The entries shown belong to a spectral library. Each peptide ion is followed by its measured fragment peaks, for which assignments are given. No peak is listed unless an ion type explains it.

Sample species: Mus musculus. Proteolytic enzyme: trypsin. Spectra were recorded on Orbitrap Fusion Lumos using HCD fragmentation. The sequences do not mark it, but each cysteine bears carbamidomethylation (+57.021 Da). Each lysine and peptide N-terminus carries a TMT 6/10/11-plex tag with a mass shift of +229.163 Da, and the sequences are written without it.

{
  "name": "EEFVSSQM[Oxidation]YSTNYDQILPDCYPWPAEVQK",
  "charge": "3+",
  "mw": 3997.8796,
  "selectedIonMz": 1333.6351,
  "masses": [120.081, 136.076, 159.091, 230.170, 373.117, 376.276, 504.335, 536.181, 603.404, 635.324, 714.436, 732.444, 734.393, 821.425, 900.535, 908.457, 1018.501, 1036.514, 1119.554, 1183.552, 1183.668, 1346.610, 1718.838],
  "heights": [7, 9, 9, 39, 26, 47, 14, 13, 25, 30, 12, 13, 51, 30, 90, 30, 17, 31, 21, 26, 100, 24, 27],
  "label": ["Imm-F", "Imm-Y", "Imm-W", "tag ion", "PDC internal", "y1", "y2", "PDCY internal", "y3", "b3", "y4-H2O", "y4", "b4", "b5", "y6", "b6", "b7-H2O", "b7", "b8-CH4SO", "b8", "y8", "b9", "y12"]
}
Match confidence: 0.99

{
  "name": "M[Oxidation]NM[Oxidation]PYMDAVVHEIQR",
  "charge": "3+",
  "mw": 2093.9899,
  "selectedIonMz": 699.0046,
  "masses": [175.119, 230.170, 233.128, 237.134, 247.074, 261.123, 267.109, 286.151, 303.177, 341.685, 366.177, 377.206, 416.261, 427.250, 463.254, 491.248, 507.191, 508.251, 545.304, 574.285, 638.284, 665.336, 682.362, 781.431, 834.401, 880.499, 898.400, 951.536, 1066.562, 1080.468, 1081.470, 1144.466, 1151.505, 1152.507, 1197.603, 1198.605, 1250.572, 1251.577],
  "heights": [30, 13, 44, 18, 9, 9, 24, 9, 14, 40, 18, 10, 32, 20, 8, 76, 31, 9, 63, 71, 95, 13, 100, 91, 25, 32, 12, 40, 54, 21, 25, 8, 16, 21, 35, 49, 8, 9],
  "label": ["y1", "tag ion", "PY-CO internal", "VH internal", "MD internal", "PY internal", "HE internal", "y2-NH3", "y2", "y5(2+)", "VHE internal", "b1", "y3", "b2-CH4SO", "a2", "b2", "PYMD internal", "HEIQ internal", "y4", "b3-CH4SO", "b3", "y5-NH3", "y5", "y6", "b5-CH4SO", "y7", "b5", "y8", "y9", "b7-CH4SO", "b7-CH4SO 13C", "b7", "b8-CH4SO", "b8-CH4SO 13C", "y10", "y10 13C", "b9-CH4SO", "b9-CH4SO 13C"]
}
Match confidence: 0.99